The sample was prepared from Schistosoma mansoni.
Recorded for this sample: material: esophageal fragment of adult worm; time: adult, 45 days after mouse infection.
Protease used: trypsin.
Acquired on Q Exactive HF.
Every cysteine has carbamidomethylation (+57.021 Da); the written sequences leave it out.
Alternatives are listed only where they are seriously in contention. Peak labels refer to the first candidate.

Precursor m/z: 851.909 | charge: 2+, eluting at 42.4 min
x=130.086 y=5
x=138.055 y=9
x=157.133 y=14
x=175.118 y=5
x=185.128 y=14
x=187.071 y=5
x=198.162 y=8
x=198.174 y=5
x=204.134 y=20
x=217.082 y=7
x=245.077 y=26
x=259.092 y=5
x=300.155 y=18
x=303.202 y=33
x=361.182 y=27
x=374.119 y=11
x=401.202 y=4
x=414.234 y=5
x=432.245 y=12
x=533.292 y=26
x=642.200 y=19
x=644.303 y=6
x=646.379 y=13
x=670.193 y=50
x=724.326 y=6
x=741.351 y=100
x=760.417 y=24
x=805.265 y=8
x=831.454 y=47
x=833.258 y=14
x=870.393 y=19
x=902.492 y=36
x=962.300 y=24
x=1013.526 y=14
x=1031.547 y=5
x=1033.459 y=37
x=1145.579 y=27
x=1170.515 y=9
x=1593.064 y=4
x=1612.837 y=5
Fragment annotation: none
Candidate sequences: no reliable match
Neutral mass: 1701.803 Da